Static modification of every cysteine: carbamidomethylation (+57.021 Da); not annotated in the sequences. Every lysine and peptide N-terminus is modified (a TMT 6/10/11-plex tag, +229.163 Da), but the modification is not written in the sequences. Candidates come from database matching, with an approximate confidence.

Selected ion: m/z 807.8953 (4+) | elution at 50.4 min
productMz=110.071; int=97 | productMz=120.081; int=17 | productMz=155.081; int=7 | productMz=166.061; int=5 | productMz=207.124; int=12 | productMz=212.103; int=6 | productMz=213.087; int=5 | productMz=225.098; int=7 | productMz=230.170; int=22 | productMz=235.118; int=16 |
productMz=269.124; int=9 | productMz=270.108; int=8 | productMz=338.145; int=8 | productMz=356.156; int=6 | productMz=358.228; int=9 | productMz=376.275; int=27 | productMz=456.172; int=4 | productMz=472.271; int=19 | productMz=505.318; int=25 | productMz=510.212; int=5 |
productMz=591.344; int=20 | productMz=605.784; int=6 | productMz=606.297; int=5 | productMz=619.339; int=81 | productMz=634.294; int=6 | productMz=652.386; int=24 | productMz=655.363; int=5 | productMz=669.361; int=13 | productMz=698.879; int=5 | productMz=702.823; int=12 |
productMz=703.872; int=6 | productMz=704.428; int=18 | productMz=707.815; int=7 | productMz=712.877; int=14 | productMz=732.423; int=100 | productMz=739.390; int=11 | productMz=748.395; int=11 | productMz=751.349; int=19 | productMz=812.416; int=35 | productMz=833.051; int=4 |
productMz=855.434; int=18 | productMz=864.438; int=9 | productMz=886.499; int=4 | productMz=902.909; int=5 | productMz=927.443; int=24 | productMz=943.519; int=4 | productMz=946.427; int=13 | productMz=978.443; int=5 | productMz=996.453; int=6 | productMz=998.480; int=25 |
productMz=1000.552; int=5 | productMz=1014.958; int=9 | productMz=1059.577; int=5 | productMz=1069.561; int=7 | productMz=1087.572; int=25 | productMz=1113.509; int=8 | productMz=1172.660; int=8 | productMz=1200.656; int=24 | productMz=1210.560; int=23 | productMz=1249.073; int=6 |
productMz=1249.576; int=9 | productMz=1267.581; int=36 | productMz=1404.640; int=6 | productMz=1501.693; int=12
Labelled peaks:
376.28  y1 +K
505.32  y2 +E
652.39  y3 +F
812.42  y4 +C
927.44  y5 +D
998.48  y6 +A
1113.51  y7 +D
1210.56  y8 +P
605.78  y8 2+
1267.58  y9 +G
634.29  y9 2+
1404.64  y10 +H
702.82  y10 2+
1501.69  y11 +P
751.35  y11 2+
902.91  y14 2+ +AMT
946.43  y15 2+ +S
1014.96  y16 2+ +H
1249.07  y22 2+
833.05  y22 3+
358.23  b1 +Q
472.27  b3 +GG
619.34  b4 +F
732.42  b5 +L
886.50  b7 +PG
943.52  b8 +G
1087.57  b10 +GS
1200.66  b11 +L
669.36  b12 2+ +H
712.88  b13 2+ +S
748.40  b14 2+ +A
864.44  b16 2+ +MT
1249.58  y9-H2O
1069.56  b10-H2O
703.87  b13-H2O 2+
739.39  b14-H2O 2+
855.43  b16-H2O 2+
591.34  a4
704.43  a5
1059.58  a10
1172.66  a11
155.08  int PG
207.12  int PH-CO
212.10  int PGG
213.09  int PD
225.10  int HS
235.12  int PH
269.12  int PGGG
270.11  int GPD
356.16  int PGGGS
110.07  immonium H
120.08  immonium F
230.17  intact tag
Proposed peptide: QGGFLPGGGSLHSAMTPHGPDADCFEK [0.99]
Modifications: only the fixed ones; Chemical formula: C135[13C]8H216N36[15N]2O43S2; Calculated mass: 3227.5534 Da; Explained intensity: 94%; Bond coverage: 22 of 26; Precursor neutral mass: 3227.552 Da; Residues whose order the peaks leave open: P6-G7, G9-S10, M15-T16

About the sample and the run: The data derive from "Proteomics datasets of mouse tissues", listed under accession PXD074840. The sample derives from Mus musculus. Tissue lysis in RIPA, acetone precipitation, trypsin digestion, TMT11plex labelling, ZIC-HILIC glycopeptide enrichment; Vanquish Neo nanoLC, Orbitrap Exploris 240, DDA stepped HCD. Recorded for this sample: strain: C57BL/6N; sex: male and female mixed in TMT set. Proteins were cut into peptides with trypsin. The instrument was Orbitrap Exploris 240, and the fragmentation method was HCD.